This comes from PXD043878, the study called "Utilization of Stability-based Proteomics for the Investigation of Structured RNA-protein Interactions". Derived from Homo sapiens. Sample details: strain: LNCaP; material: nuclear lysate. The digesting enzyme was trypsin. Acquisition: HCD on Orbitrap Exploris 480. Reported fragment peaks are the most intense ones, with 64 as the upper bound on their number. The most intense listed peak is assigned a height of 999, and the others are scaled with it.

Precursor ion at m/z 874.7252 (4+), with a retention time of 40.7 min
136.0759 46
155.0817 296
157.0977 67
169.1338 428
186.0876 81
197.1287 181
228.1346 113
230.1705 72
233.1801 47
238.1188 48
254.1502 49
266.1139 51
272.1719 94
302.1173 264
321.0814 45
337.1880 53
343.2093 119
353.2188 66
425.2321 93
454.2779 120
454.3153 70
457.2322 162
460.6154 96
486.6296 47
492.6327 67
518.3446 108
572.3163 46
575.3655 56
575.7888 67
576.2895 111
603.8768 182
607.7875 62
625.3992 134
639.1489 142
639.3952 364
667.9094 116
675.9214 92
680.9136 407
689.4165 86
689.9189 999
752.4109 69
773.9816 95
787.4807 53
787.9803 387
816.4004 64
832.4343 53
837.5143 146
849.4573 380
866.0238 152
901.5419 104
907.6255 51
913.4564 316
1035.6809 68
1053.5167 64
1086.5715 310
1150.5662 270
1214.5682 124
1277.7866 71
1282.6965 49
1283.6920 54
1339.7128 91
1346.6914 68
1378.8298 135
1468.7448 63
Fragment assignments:
155.08 → int GP
157.10 → int VG
169.13 → int PV-CO
186.09 → int QG
197.13 → int PV
228.13 → int VQ
254.15 → int GPV
272.17 → y2
302.12 → int PGM[Oxidation]
343.21 → y3
353.22 → int PVVG
425.23 → y8-CH4SO^2
454.32 → b3^2
457.23 → y8^2
518.34 → b4^2
572.32 → y5
575.37 → b6^2
575.79 → y11-CH4SO^2
603.88 → b7^2
607.79 → y11^2
639.40 → b8^2
680.91 → b9-H2O^2
689.92 → b9^2
752.41 → y7-CH4SO
787.98 → b11^2
816.40 → y7
837.51 → b12^2
849.46 → y8-CH4SO
866.02 → b13^2
901.54 → b14^2
907.63 → b3
913.46 → y8
1035.68 → b4
1053.52 → y10-CH4SO
1150.57 → y11-CH4SO
1214.57 → y11
1277.79 → b8
1346.69 → y13-CH4SO
1378.83 → b9
Suggested sequence: [TMTpro]-K[TMTpro]AVQGGGATPVVGAVQGPVPGM[Oxidation]PPM[Oxidation]TQAPR - confident
Chemical formula: C140[13C]14H257N39[15N]4O44S2; Monoisotopic mass: 3494.8987 Da; Share of listed intensity explained: 76%; Backbone bonds with an ion: 16 of 29; Source protein: U1 small nuclear ribonucleoprotein A (SNRPA, P09012); Species: Homo sapiens